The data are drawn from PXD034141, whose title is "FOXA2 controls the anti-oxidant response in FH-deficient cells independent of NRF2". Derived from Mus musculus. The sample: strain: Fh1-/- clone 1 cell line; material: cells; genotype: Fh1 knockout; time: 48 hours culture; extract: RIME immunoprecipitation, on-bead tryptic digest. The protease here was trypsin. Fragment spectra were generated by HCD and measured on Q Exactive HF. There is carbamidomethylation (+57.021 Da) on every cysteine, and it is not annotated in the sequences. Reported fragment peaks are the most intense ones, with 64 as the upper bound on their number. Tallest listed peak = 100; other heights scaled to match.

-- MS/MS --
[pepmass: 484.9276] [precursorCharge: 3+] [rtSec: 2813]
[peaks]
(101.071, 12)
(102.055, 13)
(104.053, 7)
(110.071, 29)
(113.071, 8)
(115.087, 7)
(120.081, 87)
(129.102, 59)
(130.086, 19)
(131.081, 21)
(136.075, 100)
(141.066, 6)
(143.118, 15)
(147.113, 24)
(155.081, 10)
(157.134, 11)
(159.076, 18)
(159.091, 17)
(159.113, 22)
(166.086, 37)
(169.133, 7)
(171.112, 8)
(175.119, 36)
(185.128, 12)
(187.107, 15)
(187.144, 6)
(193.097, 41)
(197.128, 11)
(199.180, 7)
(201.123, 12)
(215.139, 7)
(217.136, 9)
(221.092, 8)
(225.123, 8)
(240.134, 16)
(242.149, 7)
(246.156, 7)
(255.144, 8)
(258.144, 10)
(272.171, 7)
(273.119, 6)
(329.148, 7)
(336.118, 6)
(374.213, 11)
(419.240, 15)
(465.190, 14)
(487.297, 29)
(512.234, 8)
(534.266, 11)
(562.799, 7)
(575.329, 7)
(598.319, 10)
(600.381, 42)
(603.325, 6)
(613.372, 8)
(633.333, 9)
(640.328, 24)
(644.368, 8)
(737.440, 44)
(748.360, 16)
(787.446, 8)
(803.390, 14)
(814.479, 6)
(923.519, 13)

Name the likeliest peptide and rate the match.
- ASVASNWHLLQAR, 0.99

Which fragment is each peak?
101.071 immonium Q | 110.071 immonium H | 131.081 a2 | 141.066 b2-H2O | 159.076 b2 | 159.091 immonium W | 175.119 y1 | 240.134 b3-H2O | 246.156 y2 | 258.144 b3 | 273.119 int(ASN) | 374.213 y3 | 487.297 y4 | 562.799 y9++ | 598.319 y10++ | 600.381 y5 | 737.440 y6 | 923.519 y7

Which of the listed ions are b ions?
b2 and b3.

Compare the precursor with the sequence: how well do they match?
The theoretical m/z is 484.9284, which gives an error of -1.6 ppm.

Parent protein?
Dual specificity protein phosphatase 14 (Dusp14, Q9JLY7), residues 39 to 51.